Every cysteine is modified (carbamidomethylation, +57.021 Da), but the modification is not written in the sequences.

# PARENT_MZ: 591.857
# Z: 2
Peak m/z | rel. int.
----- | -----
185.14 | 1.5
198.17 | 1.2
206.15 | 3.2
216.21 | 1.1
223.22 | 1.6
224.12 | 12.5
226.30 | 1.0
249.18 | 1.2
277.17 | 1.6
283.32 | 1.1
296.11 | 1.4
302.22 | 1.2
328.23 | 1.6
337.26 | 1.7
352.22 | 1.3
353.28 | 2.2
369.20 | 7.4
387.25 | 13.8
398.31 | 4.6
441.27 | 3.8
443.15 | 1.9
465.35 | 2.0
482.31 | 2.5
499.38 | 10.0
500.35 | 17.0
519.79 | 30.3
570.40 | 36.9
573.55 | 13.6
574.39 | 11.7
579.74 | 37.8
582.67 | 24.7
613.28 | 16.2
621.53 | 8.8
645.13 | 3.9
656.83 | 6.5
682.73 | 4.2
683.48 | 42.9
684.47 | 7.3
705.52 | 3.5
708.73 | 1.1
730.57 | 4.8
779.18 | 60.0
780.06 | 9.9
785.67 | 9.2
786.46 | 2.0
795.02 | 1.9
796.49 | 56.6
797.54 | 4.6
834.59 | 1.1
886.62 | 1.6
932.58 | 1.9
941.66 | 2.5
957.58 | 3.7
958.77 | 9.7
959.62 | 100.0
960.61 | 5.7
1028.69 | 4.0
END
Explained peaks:
| m/z | ion |
|---|---|
| 398.31 | y4 |
| 499.38 | y5 +T |
| 570.40 | y6 +A |
| 683.48 | y7 +I |
| 796.49 | y8 +L |
| 959.62 | y9 +Y |
| 224.12 | b2 +SK[Label:13C(6)15N(2)] |
| 387.25 | b3 +Y |
| 500.35 | b4 +L |
| 613.28 | b5 +I |
| 684.47 | b6 +A |
| 785.67 | b7 +T |
| 957.58 | b9 +TA |
| 1028.69 | b10 +A |
| 941.66 | y9-H2O |
| 206.15 | b2-H2O |
| 369.20 | b3-H2O |
| 582.67 | p-H2O²⁺ |
| 797.54 | y8 M+1 |
| 960.61 | y9 M+1 |
Putative IDs:
#1 SK[Label:13C(6)15N(2)]YLIATTAAK[Label:13C(6)15N(2)] | 0.99
Modifications: a heavy SILAC label on K2 and a heavy SILAC label on K11 | Formula: C41[13C]12H91N9[15N]4O16 | Monoisotopic mass: 1181.6991 Da | Explained intensity: 61% | Backbone bonds with an ion: 8 of 10 | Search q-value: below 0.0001 | Protein: DNA-directed RNA polymerase subunit omega (rpoZ, P66725) | Location: 15-25 | Organism: Staphylococcus aureus | Observed mass: 1181.699 Da

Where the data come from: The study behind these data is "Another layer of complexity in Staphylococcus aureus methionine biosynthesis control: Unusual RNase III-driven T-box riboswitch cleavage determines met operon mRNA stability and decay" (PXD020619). Organism of origin: Staphylococcus aureus subsp. aureus str. Newman. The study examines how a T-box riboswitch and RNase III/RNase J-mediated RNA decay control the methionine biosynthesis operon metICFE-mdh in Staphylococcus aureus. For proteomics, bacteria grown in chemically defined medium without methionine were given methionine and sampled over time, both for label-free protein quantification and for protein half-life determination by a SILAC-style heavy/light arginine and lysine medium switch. Sample conditions: strain: Newman; material: cells; medium: chemically defined medium without methionine; treatment: methionine addition after methionine deprivation; dose: 10 mM methionine. Digestion: trypsin. Fragment masses are of low resolution, good to about 0.5 m/z.